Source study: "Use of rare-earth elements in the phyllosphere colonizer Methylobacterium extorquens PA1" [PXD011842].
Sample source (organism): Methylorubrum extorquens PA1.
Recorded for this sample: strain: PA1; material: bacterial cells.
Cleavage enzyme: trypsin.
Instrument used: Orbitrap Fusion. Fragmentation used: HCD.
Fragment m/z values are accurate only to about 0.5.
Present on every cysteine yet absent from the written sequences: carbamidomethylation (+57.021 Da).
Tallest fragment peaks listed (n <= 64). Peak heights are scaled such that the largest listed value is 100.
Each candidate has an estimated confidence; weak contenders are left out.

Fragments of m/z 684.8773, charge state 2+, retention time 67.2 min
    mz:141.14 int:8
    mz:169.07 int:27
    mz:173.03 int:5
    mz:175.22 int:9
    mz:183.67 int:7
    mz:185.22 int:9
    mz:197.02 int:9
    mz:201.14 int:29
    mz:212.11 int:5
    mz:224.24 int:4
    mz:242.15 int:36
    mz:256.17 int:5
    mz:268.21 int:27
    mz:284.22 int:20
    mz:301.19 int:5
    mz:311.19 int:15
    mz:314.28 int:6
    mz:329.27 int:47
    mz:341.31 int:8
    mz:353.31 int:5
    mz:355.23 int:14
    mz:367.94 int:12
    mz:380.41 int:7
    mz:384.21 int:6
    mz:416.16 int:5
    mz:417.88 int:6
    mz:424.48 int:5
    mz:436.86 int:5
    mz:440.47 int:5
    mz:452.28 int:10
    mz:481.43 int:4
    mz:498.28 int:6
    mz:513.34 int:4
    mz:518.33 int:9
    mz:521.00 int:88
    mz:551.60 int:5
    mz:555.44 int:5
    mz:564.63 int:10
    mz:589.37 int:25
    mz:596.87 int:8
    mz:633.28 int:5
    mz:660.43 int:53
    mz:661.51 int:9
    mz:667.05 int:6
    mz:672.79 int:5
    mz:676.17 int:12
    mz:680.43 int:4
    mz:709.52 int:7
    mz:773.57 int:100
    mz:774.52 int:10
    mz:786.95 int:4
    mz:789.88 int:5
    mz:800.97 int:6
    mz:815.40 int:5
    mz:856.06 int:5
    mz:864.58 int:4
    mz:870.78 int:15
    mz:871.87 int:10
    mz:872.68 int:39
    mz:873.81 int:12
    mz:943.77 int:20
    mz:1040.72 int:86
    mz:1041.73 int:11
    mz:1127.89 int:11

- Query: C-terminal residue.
  The residue is arginine (R).

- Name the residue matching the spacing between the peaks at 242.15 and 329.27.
  A residue mass of 87.03, that of serine (S), matches the observed gap of 87.12.

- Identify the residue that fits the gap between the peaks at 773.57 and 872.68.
  Difference 99.11, in line with valine (V) (residue mass 99.07).

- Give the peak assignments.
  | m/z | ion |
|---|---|
| 773.57 | y7 |
| 521.00 | y10++ |
| 1040.72 | y10 |
| 660.43 | y6 |
| 329.27 | b4 |
| 872.68 | y8 |
| 242.15 | b3 |
| 589.37 | y5 |
| 943.77 | y9 |
| 311.19 | b4-H2O |
| 676.17 | precursor-H2O++ |
| 873.81 | y8 isotope |
| 1041.73 | y10 isotope |
| 1127.89 | y11 |
| 564.63 | y11++ |
| 774.52 | y7 isotope |
| 518.33 | y4 |
| 175.22 | y1 |
| 661.51 | y6 isotope |
| 709.52 | b8 |
| 301.19 | a4 |
| 436.86 | y8++ |
| 224.24 | b3-H2O |

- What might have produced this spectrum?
  GALSPAVIAADVER
P(correct): 99%